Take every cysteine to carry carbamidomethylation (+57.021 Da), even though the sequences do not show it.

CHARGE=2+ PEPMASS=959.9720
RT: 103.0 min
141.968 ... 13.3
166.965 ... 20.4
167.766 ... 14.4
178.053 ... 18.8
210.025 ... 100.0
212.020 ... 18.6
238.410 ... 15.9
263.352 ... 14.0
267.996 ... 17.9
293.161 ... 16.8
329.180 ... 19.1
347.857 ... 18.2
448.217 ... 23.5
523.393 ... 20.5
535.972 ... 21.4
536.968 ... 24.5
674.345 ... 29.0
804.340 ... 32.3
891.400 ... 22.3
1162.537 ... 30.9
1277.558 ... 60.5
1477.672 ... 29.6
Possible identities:
* LSLQTVDGTLSPSGN[Deamidated]SGER, probability 0.85
* anything else, probability 0.15
PTMs: deamidation on N15; Elemental formula: C78H131N23O33; Theoretical neutral mass: 1917.9280 Da; Error: +0.8 ppm; Cleavages seen: 5 of 18; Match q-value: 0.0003; Stretches of unproven order: L1-Q4, T5-V6, G8-S11, P12-N15, S16-R19
Peak labels: 1277.558 y13, 804.340 y8, 1162.537 y12, 1477.672 y15, 448.217 y4, 329.180 int. SLQ

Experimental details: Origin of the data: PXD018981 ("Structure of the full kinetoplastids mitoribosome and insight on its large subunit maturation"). The study's record names Leishmania tarentolae and Trypanosoma cruzi cruzi. The peptides result from digestion with trypsin. The instrument used was Q Exactive.